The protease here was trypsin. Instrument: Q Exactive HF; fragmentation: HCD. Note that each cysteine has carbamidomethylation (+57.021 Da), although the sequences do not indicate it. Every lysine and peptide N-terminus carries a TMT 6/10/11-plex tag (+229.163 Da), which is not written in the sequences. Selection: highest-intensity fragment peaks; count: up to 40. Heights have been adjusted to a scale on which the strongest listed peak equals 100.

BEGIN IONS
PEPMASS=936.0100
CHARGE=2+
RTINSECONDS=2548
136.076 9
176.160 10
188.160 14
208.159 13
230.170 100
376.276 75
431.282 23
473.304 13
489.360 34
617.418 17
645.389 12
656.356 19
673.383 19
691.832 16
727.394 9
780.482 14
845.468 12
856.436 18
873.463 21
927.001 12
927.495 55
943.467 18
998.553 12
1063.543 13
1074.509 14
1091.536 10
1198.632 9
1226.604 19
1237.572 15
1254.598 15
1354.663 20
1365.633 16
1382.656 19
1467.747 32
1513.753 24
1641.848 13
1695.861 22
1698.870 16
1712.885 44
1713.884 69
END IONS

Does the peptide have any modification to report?
The answer is no.

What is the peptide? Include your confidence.
SRAEAESMYQIK
Reliability: firm

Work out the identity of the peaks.
mz,ion
376.276,y1 +K
489.360,y2 +I
617.418,y3 +Q
780.482,y4 +Y
998.553,y6 +SM
1198.632,y8 +AE
473.304,b2 +SR
673.383,b4 +AE
873.463,b6 +AE
1091.536,b8 +SM
1254.598,b9 +Y
1382.656,b10 +Q
691.832,b10++
656.356,b4-NH3
727.394,b5-NH3
856.436,b6-NH3
943.467,b7-NH3
1074.509,b8-NH3
1237.572,b9-NH3
1365.633,b10-NH3
645.389,a4
845.468,a6
1063.543,a8
1226.604,a9
1354.663,a10
927.001,prec-H2O++
927.495,prec-NH3++
136.076,imm(Y)
230.170,whole tag

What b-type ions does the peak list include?
b2, b4, b6, b8, b9 and b10.

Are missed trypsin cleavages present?
Missed cleavages: 1; C-terminal to R2.

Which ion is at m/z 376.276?
m/z 376.276 is labelled y1, which refers to the last residue (K), charge 1+.

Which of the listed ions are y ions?
y1, y2, y3, y4, y6 and y8.